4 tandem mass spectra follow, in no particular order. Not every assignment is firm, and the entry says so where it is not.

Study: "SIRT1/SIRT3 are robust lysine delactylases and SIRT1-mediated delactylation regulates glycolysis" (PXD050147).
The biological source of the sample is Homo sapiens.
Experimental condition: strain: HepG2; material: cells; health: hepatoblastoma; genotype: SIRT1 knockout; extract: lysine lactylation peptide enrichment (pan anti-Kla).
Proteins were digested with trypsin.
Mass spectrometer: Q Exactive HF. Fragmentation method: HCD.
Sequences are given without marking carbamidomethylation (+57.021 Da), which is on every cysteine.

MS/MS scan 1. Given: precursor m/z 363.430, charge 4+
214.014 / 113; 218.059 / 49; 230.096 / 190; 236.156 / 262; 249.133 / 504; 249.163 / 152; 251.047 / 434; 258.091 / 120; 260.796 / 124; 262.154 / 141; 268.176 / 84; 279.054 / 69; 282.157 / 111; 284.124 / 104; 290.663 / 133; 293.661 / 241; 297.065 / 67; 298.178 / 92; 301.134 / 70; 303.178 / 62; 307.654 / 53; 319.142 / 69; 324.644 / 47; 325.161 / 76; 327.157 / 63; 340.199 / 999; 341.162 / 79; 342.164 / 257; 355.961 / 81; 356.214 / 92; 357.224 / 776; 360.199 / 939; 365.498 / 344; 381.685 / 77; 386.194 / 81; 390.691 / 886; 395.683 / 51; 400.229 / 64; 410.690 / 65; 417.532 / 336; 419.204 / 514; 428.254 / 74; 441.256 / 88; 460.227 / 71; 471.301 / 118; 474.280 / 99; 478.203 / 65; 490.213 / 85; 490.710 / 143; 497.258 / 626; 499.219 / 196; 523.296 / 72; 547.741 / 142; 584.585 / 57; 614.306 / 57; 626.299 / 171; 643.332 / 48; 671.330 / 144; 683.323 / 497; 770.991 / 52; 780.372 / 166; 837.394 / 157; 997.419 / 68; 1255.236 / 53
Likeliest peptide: K(lac)RPCGPGEHGQR (confidence 0.75); else anything else (confidence 0.25)
Observed mass: 1449.691 Da
Assigned peaks:
303.178 y2 +QR
360.199 y3 +G
497.258 y4 +H
249.133 y4^2
626.299 y5 +E
683.323 y6 +G
342.164 y6^2
780.372 y7 +P
390.691 y7^2
260.796 y7^3
837.394 y8 +G
419.204 y8^2
997.419 y9 +C
499.219 y9^2
547.741 y10^2 +P
365.498 y10^3
417.532 y11^3 +R
357.224 b2 +K(lac)R
614.306 b4 +PC
307.654 b4^2
671.330 b5 +G
381.685 y7-18^2
410.690 y8-17^2
490.213 y9-18^2
490.710 y9-17^2
340.199 b2-17
643.332 a5
218.059 int CG
230.096 int PC-28
258.091 int PC
284.124 int PGE
478.203 int PGEHG

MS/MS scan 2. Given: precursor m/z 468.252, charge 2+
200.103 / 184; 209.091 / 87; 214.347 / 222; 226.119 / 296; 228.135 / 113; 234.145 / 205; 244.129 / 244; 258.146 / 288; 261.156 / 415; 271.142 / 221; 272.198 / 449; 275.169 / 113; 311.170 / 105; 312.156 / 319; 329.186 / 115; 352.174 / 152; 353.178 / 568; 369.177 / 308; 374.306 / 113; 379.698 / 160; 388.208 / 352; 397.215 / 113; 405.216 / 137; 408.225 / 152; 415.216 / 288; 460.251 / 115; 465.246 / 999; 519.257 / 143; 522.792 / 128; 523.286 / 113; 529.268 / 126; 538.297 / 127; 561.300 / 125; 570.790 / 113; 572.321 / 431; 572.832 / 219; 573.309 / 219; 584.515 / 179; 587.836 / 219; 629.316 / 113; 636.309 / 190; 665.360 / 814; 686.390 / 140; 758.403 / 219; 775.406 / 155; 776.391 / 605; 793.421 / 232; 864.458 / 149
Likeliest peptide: AAQK(lac)GFNK (confidence 0.75); else anything else (confidence 0.25)
Observed mass: 934.489 Da
Assigned peaks:
261.156 y2 +NK
408.225 y3 +F
465.246 y4 +G
665.360 y5 +K(lac)
793.421 y6 +Q
397.215 y6^2
864.458 y7 +A
271.142 b3 +AAQ
244.129 y2-17
776.391 y6-17
405.216 int K(lac)GF
519.257 int K(lac)GFN

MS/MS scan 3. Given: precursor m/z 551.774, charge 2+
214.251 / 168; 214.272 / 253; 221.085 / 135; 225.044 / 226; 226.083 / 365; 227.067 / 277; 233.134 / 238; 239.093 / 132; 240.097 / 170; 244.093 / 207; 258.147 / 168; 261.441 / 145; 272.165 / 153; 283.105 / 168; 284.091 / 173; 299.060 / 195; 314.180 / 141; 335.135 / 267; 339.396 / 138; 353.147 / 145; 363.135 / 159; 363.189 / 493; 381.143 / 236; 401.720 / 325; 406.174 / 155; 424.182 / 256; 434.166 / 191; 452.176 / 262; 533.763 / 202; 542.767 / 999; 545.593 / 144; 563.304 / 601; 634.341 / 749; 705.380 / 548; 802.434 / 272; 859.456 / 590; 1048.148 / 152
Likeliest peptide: QDGPAAK(lac)SEK (confidence 0.75); else anything else (confidence 0.25)
Observed mass: 1101.533 Da
Assigned peaks:
363.189 y3 +SEK
563.304 y4 +K(lac)
634.341 y5 +A
705.380 y6 +A
802.434 y7 +P
401.720 y7^2
859.456 y8 +G
244.093 b2 +QD
258.147 y2-18
226.083 b2-18
227.067 b2-17
283.105 b3-18
284.091 b3-17
381.143 b4-17
452.176 b5-17
542.767 precursor-18^2

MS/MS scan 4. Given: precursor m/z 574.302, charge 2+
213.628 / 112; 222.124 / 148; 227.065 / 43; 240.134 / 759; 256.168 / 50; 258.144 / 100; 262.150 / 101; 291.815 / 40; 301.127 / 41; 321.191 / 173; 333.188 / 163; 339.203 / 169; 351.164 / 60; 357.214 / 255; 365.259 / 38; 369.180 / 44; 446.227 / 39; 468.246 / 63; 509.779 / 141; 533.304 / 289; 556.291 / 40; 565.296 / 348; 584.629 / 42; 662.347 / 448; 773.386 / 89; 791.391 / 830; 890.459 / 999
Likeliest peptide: EKVEEK(lac)ASR (confidence 0.75); else anything else (confidence 0.25)
Observed mass: 1146.589 Da
Assigned peaks:
262.150 y2 +SR
333.188 y3 +A
533.304 y4 +K(lac)
662.347 y5 +E
791.391 y6 +E
890.459 y7 +V
509.779 y8^2 +K
258.144 b2 +EK
357.214 b3 +V
773.386 y6-18
240.134 b2-18
339.203 b3-18
468.246 b4-18
565.296 precursor-18^2